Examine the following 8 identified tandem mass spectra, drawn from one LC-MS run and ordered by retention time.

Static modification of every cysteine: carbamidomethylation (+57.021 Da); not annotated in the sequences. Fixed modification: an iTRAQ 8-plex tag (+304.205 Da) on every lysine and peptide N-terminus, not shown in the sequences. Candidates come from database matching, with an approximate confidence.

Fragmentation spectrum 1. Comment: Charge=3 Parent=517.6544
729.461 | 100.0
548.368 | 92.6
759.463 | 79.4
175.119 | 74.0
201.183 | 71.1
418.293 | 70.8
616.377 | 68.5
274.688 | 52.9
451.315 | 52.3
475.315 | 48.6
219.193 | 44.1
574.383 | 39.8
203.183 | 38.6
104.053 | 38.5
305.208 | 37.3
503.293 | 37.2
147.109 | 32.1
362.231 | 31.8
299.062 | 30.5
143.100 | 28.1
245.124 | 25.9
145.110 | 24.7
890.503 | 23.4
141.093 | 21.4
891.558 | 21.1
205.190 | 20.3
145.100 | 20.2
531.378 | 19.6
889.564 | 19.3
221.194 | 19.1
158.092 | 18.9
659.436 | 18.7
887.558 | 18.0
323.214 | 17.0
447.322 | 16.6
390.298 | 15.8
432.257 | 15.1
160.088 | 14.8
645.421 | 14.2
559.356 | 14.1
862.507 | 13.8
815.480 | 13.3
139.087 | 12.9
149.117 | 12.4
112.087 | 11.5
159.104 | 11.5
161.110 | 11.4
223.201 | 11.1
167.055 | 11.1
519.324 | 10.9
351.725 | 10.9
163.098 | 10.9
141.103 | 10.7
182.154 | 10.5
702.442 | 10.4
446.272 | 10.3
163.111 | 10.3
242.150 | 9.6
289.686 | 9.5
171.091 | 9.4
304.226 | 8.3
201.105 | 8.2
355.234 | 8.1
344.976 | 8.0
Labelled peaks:
| m/z | ion |
|---|---|
| 548.37 | y2 |
| 759.46 | b6 |
| 274.69 | y2 2+ |
| 451.32 | y1 |
| 475.32 | b2 |
| 574.38 | b3 |
| 104.05 | imm M |
| 305.21 | cleaved tag |
| 362.23 | b1 |
| 890.50 | b7 |
| 447.32 | a2 |
| 645.42 | b4 |
| 862.51 | a7 |
| 702.44 | b5 |
Interpretation: GIVAGGMIPK
Confidence: almost certain
PTMs: only the fixed ones; Precursor mass error: -4.0 ppm; Source protein: Acetylglutamate kinase (argB, B0JHB1); Taxon: Microcystis aeruginosa
Likely also present: IIAGLSR [z=2] - y1 175.12, y4 432.26, y5 503.29, b2 531.38, y6 616.38, b4 659.44

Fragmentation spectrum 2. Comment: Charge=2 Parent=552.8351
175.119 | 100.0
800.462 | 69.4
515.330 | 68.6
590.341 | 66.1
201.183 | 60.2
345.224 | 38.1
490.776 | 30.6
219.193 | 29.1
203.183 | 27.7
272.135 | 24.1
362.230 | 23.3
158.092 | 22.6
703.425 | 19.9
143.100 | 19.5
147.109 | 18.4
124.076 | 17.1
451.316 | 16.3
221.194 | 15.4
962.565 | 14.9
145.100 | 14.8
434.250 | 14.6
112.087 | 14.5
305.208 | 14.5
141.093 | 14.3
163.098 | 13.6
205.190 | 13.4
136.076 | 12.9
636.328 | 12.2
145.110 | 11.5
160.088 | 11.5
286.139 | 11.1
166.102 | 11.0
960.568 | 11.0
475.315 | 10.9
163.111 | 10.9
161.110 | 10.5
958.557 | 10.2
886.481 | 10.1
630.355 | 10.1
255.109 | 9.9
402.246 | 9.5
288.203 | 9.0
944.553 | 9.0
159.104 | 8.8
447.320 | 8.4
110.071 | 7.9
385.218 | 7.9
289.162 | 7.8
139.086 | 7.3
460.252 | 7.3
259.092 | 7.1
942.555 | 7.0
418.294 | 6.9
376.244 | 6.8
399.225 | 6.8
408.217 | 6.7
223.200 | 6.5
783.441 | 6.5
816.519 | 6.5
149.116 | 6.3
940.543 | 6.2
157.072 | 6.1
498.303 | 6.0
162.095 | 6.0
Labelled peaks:
| m/z | ion |
|---|---|
| 175.12 | y1 |
| 515.33 | y4 |
| 590.34 | b3 |
| 272.14 | y2-NH3 |
| 362.23 | b1 |
| 158.09 | y1-NH3 |
| 703.43 | b4 |
| 112.09 | imm R-NH3 |
| 475.32 | b2 |
| 630.36 | y5 |
| 402.25 | y3 |
| 447.32 | a2 |
| 385.22 | y3-NH3 |
| 289.16 | y2 |
| 816.52 | b5 |
| 498.30 | y4-NH3 |
Interpretation: GLDILNR
Confidence: almost certain
PTMs: only the fixed ones; Precursor mass error: -4.4 ppm; Source protein: PIN domain-containing protein (ycf81, B0JFX6); Taxon: Microcystis aeruginosa

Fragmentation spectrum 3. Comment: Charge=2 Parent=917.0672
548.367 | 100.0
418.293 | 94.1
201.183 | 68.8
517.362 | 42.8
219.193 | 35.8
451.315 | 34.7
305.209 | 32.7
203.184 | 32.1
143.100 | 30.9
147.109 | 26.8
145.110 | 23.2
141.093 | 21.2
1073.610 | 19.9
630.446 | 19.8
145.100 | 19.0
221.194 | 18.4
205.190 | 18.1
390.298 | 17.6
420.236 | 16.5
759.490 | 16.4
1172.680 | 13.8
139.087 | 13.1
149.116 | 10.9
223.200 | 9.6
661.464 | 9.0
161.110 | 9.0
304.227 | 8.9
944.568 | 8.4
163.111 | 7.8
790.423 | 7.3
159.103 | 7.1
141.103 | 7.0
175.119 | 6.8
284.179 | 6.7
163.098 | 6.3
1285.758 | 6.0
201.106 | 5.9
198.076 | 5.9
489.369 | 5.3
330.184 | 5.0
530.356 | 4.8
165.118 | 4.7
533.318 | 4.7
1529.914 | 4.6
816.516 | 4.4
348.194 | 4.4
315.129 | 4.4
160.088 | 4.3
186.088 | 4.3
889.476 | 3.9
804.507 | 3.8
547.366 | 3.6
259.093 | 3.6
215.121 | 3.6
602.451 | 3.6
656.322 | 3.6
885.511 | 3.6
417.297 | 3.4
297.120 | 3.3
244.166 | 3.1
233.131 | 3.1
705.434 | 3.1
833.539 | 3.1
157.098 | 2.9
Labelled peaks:
| m/z | ion |
|---|---|
| 548.37 | y2 |
| 418.29 | b1 |
| 517.36 | b2 |
| 451.32 | y1 |
| 305.21 | cleaved tag |
| 1073.61 | b7 |
| 630.45 | b3 |
| 390.30 | a1 |
| 759.49 | b4 |
| 1172.68 | b8 |
| 944.57 | b6 |
| 1285.76 | b9 |
| 489.37 | a2 |
| 530.36 | y2-H2O |
| 816.52 | b5 |
| 315.13 | EGQ internal |
| 186.09 | GQ internal |
| 602.45 | a3 |
| 297.12 | EGQ-H2O internal |
Interpretation: IVLEGQEVLPK
Confidence: almost certain
PTMs: only the fixed ones; Precursor mass error: -1.9 ppm; Source protein: Multidrug MFS transporter (MAE_25420, B0JI66); Taxon: Microcystis aeruginosa

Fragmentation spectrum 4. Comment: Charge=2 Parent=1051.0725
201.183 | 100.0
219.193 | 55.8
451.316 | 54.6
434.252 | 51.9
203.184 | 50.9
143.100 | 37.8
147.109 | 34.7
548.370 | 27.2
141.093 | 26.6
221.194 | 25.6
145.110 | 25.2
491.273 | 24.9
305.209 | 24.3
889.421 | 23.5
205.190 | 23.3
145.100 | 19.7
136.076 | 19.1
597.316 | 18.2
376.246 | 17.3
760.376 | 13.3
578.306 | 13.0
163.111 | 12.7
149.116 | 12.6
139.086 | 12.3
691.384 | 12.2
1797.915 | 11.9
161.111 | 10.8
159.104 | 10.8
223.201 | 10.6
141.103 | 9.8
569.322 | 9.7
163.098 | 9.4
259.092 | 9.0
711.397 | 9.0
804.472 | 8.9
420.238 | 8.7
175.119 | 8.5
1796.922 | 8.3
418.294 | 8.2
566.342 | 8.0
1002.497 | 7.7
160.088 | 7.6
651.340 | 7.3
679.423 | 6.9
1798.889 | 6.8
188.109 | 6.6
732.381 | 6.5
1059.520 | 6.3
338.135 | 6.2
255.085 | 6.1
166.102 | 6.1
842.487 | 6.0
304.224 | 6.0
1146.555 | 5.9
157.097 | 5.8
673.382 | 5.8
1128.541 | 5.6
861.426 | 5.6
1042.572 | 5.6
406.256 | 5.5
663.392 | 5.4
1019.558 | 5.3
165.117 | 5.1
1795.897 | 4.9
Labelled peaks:
| m/z | ion |
|---|---|
| 451.32 | y1 |
| 434.25 | b1 |
| 305.21 | cleaved tag |
| 889.42 | b4 |
| 136.08 | imm Y |
| 597.32 | b2 |
| 760.38 | b3 |
| 569.32 | a2 |
| 566.34 | y2 |
| 1002.50 | b5 |
| 679.42 | y3 |
| 732.38 | a3 |
| 1059.52 | b6 |
| 842.49 | y4 |
| 1146.56 | b7 |
| 1128.54 | b7-H2O |
| 861.43 | a4 |
| 406.26 | a1 |
Interpretation: EYYELGSLYLDK
Confidence: highly likely
PTMs: only the fixed ones; Precursor mass error: +3.0 ppm; Source protein: Photosystem I assembly related protein Ycf37 (ycf37, B0JT75); Taxon: Microcystis aeruginosa

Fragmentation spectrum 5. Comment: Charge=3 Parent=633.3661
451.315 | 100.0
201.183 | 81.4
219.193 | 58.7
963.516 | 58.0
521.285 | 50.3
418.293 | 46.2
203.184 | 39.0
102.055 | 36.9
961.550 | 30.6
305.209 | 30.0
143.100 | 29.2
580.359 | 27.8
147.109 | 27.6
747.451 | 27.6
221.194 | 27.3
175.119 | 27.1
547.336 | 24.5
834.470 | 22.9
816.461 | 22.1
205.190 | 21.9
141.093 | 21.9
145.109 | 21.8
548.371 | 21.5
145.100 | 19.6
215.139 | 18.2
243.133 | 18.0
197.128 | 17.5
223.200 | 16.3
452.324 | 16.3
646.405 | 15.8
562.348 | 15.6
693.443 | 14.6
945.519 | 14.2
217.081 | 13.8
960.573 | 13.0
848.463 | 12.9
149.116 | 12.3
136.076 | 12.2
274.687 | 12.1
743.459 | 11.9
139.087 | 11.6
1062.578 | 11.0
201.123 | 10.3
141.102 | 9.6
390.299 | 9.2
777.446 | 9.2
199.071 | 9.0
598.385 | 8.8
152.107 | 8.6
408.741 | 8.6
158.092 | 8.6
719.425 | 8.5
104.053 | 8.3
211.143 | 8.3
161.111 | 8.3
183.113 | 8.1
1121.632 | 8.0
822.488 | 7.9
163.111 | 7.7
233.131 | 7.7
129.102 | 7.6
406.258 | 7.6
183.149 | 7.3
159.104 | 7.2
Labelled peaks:
| m/z | ion |
|---|---|
| 451.32 | y1 |
| 963.52 | b6 |
| 521.29 | b2 |
| 102.06 | imm E |
| 305.21 | cleaved tag |
| 580.36 | y2 |
| 747.45 | b4 |
| 562.35 | y2-H2O |
| 693.44 | y3 |
| 945.52 | b6-H2O |
| 822.49 | y4 |
| 406.26 | b1 |
Interpretation: TDLISEIELEK
Confidence: almost certain
PTMs: only the fixed ones; Precursor mass error: -5.5 ppm; Source protein: Cobalamin synthesis protein cobW homolog (cobW, B0JT11); Taxon: Microcystis aeruginosa

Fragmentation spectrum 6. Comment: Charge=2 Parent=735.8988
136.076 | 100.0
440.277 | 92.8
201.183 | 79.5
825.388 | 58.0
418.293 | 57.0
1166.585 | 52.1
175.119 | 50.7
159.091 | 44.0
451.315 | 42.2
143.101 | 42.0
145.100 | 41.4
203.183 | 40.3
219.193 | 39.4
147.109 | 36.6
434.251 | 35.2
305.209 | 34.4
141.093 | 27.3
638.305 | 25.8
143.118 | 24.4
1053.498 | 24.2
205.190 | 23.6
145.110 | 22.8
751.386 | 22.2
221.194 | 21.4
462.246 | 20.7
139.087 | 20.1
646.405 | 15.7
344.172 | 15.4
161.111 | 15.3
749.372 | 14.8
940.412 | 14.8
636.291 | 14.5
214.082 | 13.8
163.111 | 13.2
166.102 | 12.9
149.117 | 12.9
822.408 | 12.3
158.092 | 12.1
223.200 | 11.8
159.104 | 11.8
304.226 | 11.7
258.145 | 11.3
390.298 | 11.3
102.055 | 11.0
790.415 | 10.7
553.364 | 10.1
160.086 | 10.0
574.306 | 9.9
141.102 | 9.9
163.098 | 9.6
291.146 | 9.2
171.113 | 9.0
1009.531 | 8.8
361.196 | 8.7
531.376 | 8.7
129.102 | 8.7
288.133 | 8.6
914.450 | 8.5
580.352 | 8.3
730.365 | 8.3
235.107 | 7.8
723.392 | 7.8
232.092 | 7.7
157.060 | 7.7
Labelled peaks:
| m/z | ion |
|---|---|
| 825.39 | y6 |
| 418.29 | b1 |
| 175.12 | y1 |
| 159.09 | imm W |
| 305.21 | cleaved tag |
| 1053.50 | y8 |
| 462.25 | y3 |
| 646.41 | b3 |
| 344.17 | y2-NH3 |
| 940.41 | y7 |
| 158.09 | y1-NH3 |
| 390.30 | a1 |
| 102.06 | imm E |
| 1009.53 | b6 |
| 361.20 | y2 |
| 531.38 | b2 |
Interpretation: LLDSFETWR
Confidence: almost certain
PTMs: only the fixed ones; Precursor mass error: +0.6 ppm; Source protein: Poly(3-hydroxyalkanoate) polymerase subunit PhaE (phaE, B0JWT9); Taxon: Microcystis aeruginosa

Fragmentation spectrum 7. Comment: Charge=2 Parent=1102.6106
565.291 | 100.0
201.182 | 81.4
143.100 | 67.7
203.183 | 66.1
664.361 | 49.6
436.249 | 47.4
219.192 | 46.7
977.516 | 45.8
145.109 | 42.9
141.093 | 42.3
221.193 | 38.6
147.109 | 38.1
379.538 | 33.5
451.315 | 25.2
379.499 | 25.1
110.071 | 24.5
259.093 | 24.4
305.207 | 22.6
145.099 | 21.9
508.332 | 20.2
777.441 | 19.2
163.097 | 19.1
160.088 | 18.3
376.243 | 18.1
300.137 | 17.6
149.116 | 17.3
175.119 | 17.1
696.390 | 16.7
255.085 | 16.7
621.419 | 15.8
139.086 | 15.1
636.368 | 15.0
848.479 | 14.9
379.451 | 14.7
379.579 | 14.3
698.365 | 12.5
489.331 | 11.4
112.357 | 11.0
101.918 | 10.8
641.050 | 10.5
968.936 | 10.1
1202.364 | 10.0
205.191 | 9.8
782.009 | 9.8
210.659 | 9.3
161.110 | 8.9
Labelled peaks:
| m/z | ion |
|---|---|
| 565.29 | b2 |
| 664.36 | b3 |
| 436.25 | b1 |
| 977.52 | b6 |
| 451.32 | y1 |
| 305.21 | cleaved tag |
| 508.33 | y2 |
| 777.44 | b4 |
| 621.42 | y3 |
| 636.37 | a3 |
| 848.48 | b5 |
Interpretation: MEVIAEIYQSDIGK
Confidence: almost certain
PTMs: only the fixed ones; Precursor mass error: +2.1 ppm; Source protein: ABC-transporter DevB family protein (MAE_21220, B0JFT9); Taxon: Microcystis aeruginosa

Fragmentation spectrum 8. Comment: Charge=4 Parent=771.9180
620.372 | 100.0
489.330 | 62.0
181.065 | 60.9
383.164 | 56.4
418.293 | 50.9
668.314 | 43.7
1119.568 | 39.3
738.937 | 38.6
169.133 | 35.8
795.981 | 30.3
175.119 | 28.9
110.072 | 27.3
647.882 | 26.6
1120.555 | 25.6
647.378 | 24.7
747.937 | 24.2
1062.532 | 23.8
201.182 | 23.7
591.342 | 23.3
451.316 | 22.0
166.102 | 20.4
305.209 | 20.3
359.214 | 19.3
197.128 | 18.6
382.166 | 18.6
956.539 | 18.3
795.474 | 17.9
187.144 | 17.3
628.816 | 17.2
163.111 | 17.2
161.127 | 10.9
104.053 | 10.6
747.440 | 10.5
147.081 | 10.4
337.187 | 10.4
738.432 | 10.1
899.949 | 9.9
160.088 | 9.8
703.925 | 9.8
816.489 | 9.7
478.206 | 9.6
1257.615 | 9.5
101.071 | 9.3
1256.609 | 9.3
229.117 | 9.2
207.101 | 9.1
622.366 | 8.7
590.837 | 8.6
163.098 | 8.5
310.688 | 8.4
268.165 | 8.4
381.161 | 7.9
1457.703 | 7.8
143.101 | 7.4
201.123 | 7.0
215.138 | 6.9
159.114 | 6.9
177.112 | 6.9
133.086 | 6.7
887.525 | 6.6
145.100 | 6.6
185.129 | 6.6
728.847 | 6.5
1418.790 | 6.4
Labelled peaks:
| m/z | ion |
|---|---|
| 620.37 | b3 |
| 489.33 | b2 |
| 418.29 | b1 |
| 1119.57 | y10 |
| 175.12 | y1 |
| 110.07 | imm H |
| 1062.53 | y9 |
| 305.21 | cleaved tag |
| 956.54 | b7-H2O |
| 628.82 | y11 2+ |
| 104.05 | imm M |
| 816.49 | b5 |
| 478.21 | y4 |
| 1257.62 | y11 13C |
| 101.07 | imm Q |
| 1256.61 | y11 |
| 268.17 | PVA internal |
| 887.53 | b6 |
| 728.85 | y13 2+ |
Interpretation: IAMPVASVTIVELAEHGPLFQVMGDR
Confidence: highly likely
PTMs: only the fixed ones; Precursor mass error: -0.8 ppm; Source protein: phosphoglycerate mutase (2,3-diphosphoglycerate-dependent) (MAE_13360, B0JTX0); Taxon: Microcystis aeruginosa

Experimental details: Origin (species): Microcystis aeruginosa. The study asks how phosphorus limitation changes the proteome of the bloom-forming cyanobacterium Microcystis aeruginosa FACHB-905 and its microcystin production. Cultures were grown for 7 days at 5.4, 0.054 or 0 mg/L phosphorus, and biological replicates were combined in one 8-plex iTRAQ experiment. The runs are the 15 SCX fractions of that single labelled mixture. Experimental condition: strain: FACHB-905; material: cells; medium: BG-11 with varied phosphorus; time: 7 days; mixed conditions: phosphorus 5.4 mg/L (2 replicates), 0.054 mg/L (3 replicates), 0 mg/L (3 replicates); fraction: SCX fraction 5. The protease used was trypsin. Instrument: Q Exactive HF (fragmentation by HCD).